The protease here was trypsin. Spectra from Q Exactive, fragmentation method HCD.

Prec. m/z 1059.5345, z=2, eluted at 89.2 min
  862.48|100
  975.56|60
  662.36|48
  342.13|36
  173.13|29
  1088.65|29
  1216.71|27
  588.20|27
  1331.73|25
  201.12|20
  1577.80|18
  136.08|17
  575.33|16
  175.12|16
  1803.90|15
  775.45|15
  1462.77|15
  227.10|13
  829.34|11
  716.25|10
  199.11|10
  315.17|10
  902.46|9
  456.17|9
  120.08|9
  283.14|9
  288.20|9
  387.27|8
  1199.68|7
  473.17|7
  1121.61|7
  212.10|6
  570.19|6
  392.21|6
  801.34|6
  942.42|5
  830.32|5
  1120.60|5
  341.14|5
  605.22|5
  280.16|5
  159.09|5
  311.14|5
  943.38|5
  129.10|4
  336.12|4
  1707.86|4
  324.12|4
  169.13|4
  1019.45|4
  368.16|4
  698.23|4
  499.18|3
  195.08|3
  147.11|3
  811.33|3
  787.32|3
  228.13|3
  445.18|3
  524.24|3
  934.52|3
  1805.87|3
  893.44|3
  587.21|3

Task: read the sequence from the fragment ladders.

The precursor at m/z 1059.5345, charge 2+, has a neutral mass of 2117.054 Da.

The y series is read from the C-terminus and starts from water plus a proton (19.018):
y1 175.12: +156.10 = R
y2 288.20: +113.08 = L/I
y3 387.27: +99.07 = V
y5 575.33: +188.06 = maybe G + M, or S + T; order not shown
y6 662.36: +87.03 = S
y7 775.45: +113.09 = L/I
y8 862.48: +87.03 = S
y9 975.56: +113.08 = L/I
y10 1088.65: +113.09 = L/I
y11 1216.71: +128.06 = Q
y12 1331.73: +115.02 = D
y13 1462.77: +131.04 = M
y14 1577.80: +115.03 = D
y16 1803.90: +226.10 = maybe E + P; order not shown
What remains between the final y ion and the whole peptide (MH+)? 314.16 = maybe K + W; order not shown

b series, reading in from the N-terminus, initial value a proton (1.007):
b2 201.12: +200.11 = maybe L/I + S, or T + V; order not shown
b3 315.17: +114.05 = N
b(n) 787.32: +472.15 = an unresolved gap

These singly charged ions give only part of the sequence: (200.11 Da)N(226.10 Da)DMDQLLSLS(188.06 Da)VLR. Leu and Ile weigh the same, so both are written L.

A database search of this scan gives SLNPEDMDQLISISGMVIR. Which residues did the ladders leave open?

The gap of 200.11 is SL, calculated 200.116.
The gap of 226.10 is PE, calculated 226.095.
The gap of 188.06 is GM, calculated 188.062.
Peptide mass: 2117.050 Da (calculated).

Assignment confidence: firm
Peak identities:
y1: 175.12
y2: 288.20
y3: 387.27
y5: 575.33
y6: 662.36
y7: 775.45
y8: 862.48
y9: 975.56
y10: 1088.65
y11: 1216.71
y12: 1331.73
y13: 1462.77
y14: 1577.80
y16: 1803.90
b2: 201.12
b3: 315.17
b7: 787.32
y11-NH3: 1199.68
y16-H2O(2+): 893.44
b5-NH3: 524.24
a2: 173.13
int PE-CO: 199.11
int NP: 212.10
int PE: 227.10
int LN: 228.13
int PED-H2O: 324.12
int NPE: 341.14
int PED: 342.13
int NPED: 456.17
int PEDM: 473.17
int PEDMD: 588.20